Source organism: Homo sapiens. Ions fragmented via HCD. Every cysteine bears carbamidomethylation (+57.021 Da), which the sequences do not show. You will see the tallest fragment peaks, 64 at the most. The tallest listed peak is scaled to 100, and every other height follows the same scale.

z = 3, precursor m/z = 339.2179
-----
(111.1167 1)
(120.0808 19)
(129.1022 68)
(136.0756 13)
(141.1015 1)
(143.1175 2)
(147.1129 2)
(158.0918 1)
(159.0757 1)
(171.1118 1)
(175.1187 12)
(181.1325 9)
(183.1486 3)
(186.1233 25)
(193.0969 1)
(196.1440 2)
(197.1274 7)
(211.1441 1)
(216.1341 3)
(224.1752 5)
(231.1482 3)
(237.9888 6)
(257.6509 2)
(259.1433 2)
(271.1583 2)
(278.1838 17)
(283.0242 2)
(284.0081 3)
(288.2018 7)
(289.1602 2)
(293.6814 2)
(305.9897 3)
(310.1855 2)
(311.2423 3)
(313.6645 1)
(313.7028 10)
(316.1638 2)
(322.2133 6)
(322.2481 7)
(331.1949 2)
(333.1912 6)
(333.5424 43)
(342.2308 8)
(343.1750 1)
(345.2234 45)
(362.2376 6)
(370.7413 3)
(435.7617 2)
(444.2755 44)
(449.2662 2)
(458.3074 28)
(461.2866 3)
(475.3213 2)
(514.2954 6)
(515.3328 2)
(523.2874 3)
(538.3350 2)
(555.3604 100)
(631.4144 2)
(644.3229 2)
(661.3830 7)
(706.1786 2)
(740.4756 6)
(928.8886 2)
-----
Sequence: KFGKPLGIR
How sure: 0.99
Formula: C48H82N14O10
Theoretical neutral mass: 1014.6338 Da
Intensity explained: 66%
Bonds covered: 8 of 8
Organism: Homo sapiens
Neutral mass: 1014.632 Da
Order taken from the database: none
Assignments: 175.1187 = y1, 288.2018 = y2, 345.2234 = y3, 458.3074 = y4, 555.3604 = y5, 278.1838 = y5++, 342.2308 = y6++, 740.4756 = y7, 370.7413 = y7++, 444.2755 = y8++, 333.1912 = b3, 461.2866 = b4, 231.1482 = b4++, 158.0918 = y1-NH3, 538.3350 = y5-NH3, 435.7617 = y8-NH3++, 259.1433 = b2-NH3, 316.1638 = b3-NH3, 271.1583 = b5-NH3++, 333.5424 = parent-NH3+++, 143.1175 = int. LG-CO, 171.1118 = int. LG, 183.1486 = int. PL-CO, 186.1233 = int. GK, 211.1441 = int. PL, 120.0808 = immonium F